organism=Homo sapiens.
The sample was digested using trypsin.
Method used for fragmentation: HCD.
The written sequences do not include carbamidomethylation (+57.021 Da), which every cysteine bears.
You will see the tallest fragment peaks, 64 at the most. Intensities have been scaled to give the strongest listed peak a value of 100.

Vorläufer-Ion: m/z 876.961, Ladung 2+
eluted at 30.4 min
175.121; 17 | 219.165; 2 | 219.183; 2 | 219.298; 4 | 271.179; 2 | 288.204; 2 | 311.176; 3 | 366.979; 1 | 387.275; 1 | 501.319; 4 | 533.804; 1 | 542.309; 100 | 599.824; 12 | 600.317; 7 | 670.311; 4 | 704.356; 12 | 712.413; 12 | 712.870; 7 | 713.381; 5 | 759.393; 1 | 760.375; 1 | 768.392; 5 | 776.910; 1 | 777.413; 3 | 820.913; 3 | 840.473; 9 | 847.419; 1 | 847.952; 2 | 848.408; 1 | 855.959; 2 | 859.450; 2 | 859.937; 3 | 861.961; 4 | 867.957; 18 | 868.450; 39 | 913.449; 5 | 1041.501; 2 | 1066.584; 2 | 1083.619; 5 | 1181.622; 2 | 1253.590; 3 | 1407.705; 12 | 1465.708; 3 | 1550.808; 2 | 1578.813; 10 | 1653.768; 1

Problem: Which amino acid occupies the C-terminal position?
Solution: Arginine (R)

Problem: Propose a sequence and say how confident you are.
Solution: ISQPEDSRQPNNVIR
Match confidence: 99%
Alternative assignments: -

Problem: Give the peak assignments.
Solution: y1 175.121, y2-NH3 271.179, y2 288.204, b3-H2O 311.176, y3 387.275, y4 501.319, y9-NH3^2 533.804, y9^2 542.309, y10^2 599.824, b6 670.311, y12-NH3^2 704.356, y6 712.413, y12^2 712.870, y13-NH3^2 768.392, y13^2 776.910, y13^2+i 777.413, y7 840.473, parent-H2O^2 867.957, parent-NH3^2 868.450, b8 913.449, b9 1041.501, y9-NH3 1066.584, y9 1083.619, y10-NH3 1181.622, y12-NH3 1407.705, b13 1465.708, a14 1550.808, b14 1578.813

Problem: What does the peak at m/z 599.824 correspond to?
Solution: m/z: 599.824 | Ion: y10^2 | Description: the last 10 residues (DSRQPNNVIR), charge 2+

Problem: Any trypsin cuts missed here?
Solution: 1 in total, after R8.

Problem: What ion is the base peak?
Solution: The signal at m/z 542.309 corresponds to y9^2, namely the last 9 residues (SRQPNNVIR), charge 2+.

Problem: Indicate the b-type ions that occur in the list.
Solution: b6, b8, b9, b13 and b14.